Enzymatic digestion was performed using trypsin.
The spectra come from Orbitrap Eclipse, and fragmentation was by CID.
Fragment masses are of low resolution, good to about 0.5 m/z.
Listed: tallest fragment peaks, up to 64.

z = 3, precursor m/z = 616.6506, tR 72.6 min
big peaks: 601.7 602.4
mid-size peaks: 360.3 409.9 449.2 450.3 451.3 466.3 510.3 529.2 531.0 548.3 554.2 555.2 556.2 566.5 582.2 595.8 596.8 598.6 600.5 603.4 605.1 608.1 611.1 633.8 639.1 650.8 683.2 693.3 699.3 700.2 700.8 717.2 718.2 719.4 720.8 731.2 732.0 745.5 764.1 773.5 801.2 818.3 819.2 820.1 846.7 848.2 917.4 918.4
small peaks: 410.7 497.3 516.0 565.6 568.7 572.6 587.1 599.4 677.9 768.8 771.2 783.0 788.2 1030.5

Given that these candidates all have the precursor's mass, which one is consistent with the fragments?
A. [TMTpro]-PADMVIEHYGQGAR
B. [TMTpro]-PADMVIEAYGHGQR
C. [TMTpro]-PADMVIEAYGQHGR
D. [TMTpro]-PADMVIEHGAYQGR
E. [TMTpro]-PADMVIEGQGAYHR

(B)
Totals of matched b and y ions: 9 for A, 12 for B, 10 for C, 9 for D and 9 for E.

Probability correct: 0.99
Peaks accounted for: y4 = 497.3 | y5 = 554.2 | y6 = 717.2 | y7 = 788.2 | y8 = 917.4 | y9 = 1030.5 | y9^2 = 516.0 | b4 = 719.4 | b5 = 818.3 | b6^2 = 466.3 | b7^2 = 531.0 | b8^2 = 566.5 | b12^2 = 773.5 | y6-H2O = 699.3 | y6-NH3 = 700.2 | y3 or b4^2 = 360.3 | y6 M+1 = 718.2 | b5 M+1 = 819.2